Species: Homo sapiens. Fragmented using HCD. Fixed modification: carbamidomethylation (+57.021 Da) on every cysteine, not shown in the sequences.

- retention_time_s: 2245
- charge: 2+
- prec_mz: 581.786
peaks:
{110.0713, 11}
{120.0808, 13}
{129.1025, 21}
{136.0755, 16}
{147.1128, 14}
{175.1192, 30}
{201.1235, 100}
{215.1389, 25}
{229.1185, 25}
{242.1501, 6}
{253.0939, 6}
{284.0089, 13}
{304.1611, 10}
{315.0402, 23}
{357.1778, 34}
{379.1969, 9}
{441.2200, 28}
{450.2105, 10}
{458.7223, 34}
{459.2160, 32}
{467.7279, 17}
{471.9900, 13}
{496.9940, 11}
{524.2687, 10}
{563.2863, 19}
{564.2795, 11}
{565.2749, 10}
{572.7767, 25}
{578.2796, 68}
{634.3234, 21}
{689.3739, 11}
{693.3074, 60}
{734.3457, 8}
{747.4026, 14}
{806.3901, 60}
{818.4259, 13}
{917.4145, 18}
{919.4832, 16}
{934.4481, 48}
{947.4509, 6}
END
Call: DIQLDHHER (confidence 99%)
Modifications: none; Chemical formula: C48H75N17O17; Calculated mass: 1161.5527 Da; Share of listed intensity explained: 68%; Backbone bonds with an ion: 8 of 8; Protein: Platelet-derived growth factor D (PDGFD, Q9GZP0); Residues the ladder does not order: none
Matched peaks:
110.0713 → immonium H
175.1192 → y1
201.1235 → a2
229.1185 → b2
242.1501 → int(IQ)
253.0939 → int(DH)
304.1611 → y2
357.1778 → b3
441.2200 → y3
458.7223 → y7-H2O++
459.2160 → y7-NH3++
467.7279 → y7++
524.2687 → y8++
572.7767 → precursor-H2O++
578.2796 → y4
693.3074 → y5
806.3901 → y6
917.4145 → y7-NH3
934.4481 → y7